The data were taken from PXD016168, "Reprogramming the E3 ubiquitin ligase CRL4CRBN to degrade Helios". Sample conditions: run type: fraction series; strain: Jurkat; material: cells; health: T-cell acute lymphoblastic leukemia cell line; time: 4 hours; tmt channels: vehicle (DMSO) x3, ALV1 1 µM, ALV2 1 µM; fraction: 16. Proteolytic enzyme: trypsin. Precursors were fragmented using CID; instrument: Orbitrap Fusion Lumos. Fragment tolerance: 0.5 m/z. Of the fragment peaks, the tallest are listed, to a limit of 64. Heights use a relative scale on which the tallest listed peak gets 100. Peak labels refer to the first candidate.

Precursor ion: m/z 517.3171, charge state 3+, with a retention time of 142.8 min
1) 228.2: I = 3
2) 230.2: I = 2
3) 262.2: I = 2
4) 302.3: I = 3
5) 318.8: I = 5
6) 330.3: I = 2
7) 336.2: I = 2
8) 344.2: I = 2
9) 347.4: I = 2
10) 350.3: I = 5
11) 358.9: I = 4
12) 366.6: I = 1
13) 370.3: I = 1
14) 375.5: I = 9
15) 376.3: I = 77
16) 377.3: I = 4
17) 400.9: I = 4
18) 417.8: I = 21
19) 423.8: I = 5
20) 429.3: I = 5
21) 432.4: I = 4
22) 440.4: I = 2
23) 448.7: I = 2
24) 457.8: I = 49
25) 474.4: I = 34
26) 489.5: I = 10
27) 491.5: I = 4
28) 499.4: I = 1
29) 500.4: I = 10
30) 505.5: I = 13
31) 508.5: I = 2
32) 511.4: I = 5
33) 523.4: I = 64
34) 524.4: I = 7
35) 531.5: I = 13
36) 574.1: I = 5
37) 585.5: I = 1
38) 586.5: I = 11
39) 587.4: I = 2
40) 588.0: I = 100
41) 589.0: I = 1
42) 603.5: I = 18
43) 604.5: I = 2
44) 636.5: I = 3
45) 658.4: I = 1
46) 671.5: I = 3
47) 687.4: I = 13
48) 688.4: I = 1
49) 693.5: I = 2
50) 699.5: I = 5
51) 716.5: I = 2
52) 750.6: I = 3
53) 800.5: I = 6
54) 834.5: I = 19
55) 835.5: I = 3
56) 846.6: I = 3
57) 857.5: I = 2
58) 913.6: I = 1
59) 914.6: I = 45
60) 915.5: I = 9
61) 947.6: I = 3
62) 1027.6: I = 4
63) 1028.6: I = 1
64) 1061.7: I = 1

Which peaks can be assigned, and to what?
* 302.3 = y3 2+
* 344.2 = b4 2+
* 358.9 = y4 2+
* 376.3 = y1
* 377.3 = y1 isotope
* 417.8 = b5 2+
* 432.4 = y5 2+
* 474.4 = b6 2+
* 489.5 = y2
* 531.5 = b7 2+
* 586.5 = y3-NH3
* 587.4 = y3-NH3 isotope
* 588.0 = b8 2+
* 603.5 = y3
* 604.5 = y3 isotope
* 687.4 = b4
* 688.4 = b4 isotope
* 699.5 = y4-NH3
* 716.5 = y4
* 834.5 = b5
* 835.5 = b5 isotope
* 846.6 = y5-NH3
* 947.6 = b6
* 1061.7 = b7

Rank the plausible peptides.
[+229.1629]-SQEIFLNLK[+229.1629] (99%)

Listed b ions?
b4, b5, b6, b7 and b8.